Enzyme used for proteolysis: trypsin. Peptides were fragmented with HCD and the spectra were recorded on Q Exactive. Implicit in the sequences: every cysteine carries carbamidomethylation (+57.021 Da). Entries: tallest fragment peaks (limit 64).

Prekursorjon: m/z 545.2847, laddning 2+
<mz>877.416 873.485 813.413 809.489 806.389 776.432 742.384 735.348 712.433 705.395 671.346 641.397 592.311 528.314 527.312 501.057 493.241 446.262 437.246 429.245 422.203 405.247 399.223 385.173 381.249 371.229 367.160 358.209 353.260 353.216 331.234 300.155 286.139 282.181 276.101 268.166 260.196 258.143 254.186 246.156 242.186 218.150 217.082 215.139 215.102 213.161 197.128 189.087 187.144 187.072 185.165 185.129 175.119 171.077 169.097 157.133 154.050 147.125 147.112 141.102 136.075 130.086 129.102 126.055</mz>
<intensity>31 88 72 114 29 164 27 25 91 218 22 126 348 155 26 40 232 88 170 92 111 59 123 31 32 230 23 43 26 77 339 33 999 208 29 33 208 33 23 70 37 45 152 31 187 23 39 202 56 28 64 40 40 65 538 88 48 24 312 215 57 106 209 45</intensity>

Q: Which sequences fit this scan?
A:
#1 SEPAIVAGM(ox)AK, probability 0.99

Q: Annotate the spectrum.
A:
- y_1-H2O+, 129.102
- y_1-NH3+, 130.086
- PA-CO internal, 141.102
- y_1+, 147.112
- AI-CO internal, 157.133
- PA internal, 169.097
- AI internal, 185.129
- IV-CO internal, 185.165
- a_2+, 189.087
- IV internal, 213.161
- b_2+, 217.082
- y_2+, 218.150
- AGM(ox) internal, 276.101
- PAI internal, 282.181
- a_3+, 286.139
- y_4-CH4SO+, 358.209
- b_4-H2O+, 367.160
- PAIV internal, 381.249
- b_4+, 385.173
- y_9-CH4SO++, 405.247
- y_4+, 422.203
- y_5-CH4SO+, 429.245
- y_9++, 437.246
- y_5+, 493.241
- y_6-CH4SO+, 528.314
- y_6+, 592.311
- y_7-CH4SO+, 641.397
- y_7+, 705.395
- y_8-CH4SO+, 712.433
- y_8+, 776.432
- y_9-CH4SO+, 809.489
- y_9+, 873.485

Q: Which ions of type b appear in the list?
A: b2 and b4.

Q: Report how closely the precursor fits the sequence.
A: From the calculated m/z, 545.2841, an error of +1.1 ppm follows.

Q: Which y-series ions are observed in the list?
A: y1, y2, y4, y5, y6, y7, y8 and y9.